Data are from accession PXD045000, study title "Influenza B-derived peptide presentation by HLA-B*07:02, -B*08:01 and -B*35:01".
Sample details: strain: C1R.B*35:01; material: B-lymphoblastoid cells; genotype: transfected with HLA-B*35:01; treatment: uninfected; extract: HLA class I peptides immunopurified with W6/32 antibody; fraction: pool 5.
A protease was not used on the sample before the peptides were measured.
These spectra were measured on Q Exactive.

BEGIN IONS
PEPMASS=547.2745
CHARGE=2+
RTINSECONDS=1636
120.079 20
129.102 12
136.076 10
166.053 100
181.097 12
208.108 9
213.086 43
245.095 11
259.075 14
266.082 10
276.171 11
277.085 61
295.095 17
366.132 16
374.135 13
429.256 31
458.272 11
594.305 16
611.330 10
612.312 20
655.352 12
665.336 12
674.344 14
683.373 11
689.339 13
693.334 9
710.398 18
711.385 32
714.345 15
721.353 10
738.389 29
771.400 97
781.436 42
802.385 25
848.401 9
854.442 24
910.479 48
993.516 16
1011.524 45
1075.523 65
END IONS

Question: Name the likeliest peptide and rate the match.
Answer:
1. QPFKQVAEM(+15.99), probability 0.99

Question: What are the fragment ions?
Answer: y1 = 166.05, y2-H2O = 277.09, b8-H2O = 910.48, b7-H2O = 781.44, b6-NH3 = 711.39, b5-NH3 = 612.31, imm(F) = 120.08, b6-H2O = 710.40, y2 = 295.10, y3 = 366.13, int FK = 276.17, b5-H2O = 611.33, y6 = 721.35, b2-H2O = 208.11

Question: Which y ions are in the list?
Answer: y1, y2, y3 and y6.

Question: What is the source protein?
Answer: E3 SUMO-protein ligase ZBED1 (ZBED1, O96006), residues 402 to 410.